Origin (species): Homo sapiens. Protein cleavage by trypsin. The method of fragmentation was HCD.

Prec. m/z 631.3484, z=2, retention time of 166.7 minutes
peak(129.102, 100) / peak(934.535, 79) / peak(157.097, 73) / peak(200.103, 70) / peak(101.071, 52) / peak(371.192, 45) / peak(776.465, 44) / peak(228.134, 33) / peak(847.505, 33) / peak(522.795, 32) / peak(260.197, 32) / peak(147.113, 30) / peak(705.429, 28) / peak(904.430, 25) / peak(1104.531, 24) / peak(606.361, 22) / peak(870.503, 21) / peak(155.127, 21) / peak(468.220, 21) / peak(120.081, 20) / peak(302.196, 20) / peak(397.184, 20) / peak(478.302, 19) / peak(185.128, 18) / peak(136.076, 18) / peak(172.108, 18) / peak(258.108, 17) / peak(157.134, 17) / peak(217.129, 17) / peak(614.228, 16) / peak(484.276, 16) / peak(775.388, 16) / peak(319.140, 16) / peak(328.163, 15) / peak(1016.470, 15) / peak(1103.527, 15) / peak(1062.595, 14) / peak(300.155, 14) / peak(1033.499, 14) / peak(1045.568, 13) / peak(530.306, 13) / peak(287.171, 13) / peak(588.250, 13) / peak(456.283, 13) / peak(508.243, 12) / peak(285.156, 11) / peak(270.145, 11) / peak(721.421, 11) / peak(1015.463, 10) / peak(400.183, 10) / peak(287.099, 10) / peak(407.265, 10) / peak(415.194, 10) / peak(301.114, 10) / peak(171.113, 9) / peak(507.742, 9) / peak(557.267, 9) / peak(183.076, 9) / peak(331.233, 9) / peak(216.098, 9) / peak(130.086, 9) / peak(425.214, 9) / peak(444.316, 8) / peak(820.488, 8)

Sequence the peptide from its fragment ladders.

The precursor sits at m/z 631.3484 with charge 2+, so the neutral mass is 1260.682 Da.

y series, reading in from the C-terminus, initial value water plus a proton (19.018):
y1 147.113: +128.095 = K
y2 260.197: +113.084 = L/I
y3 407.265: +147.068 = F
y4 478.302: +71.037 = A
y5 606.361: +128.059 = Q
y6 705.429: +99.068 = V
y7 776.465: +71.036 = A
y8 847.505: +71.040 = A
y9 934.535: +87.030 = S
y10 1062.595: +128.060 = Q
Mass difference, last y ion to MH+: 199.09 = a gap, perhaps A + Q

Take a proton (1.007) as the start and read the b series from the N-terminus:
b2 200.103: +199.096 = a gap, perhaps A + Q
b3 328.163: +128.060 = Q
b4 415.194: +87.031 = S
b6 557.267: +142.073 = tentatively A + A

Together the steps give [199.096 Da]QSAAVQAFLK, with each open stretch written as its mass. L = Leu or Ile.

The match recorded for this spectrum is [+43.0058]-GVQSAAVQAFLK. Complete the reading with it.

- [+43.0058]-GV: calculated 199.096, observed 199.096
The whole peptide comes to 1260.683 Da, against 1260.682 measured.

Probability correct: 0.99
Interpreted peaks:
- y(1)-18, 129.102
- y(9), 934.535
- b(2), 200.103
- Q immonium, 101.071
- y(7), 776.465
- y(8), 847.505
- y(10)-18(2+), 522.795
- y(2), 260.197
- y(1), 147.113
- y(6), 705.429
- y(5), 606.361
- b(5)-18, 468.220
- F immonium, 120.081
- b(4)-18, 397.184
- y(4), 478.302
- a(2), 172.108
- b(3), 328.163
- y(10), 1062.595
- y(10)-17, 1045.568
- y(3), 407.265
- b(4), 415.194
- b(6), 557.267
- y(1)-17, 130.086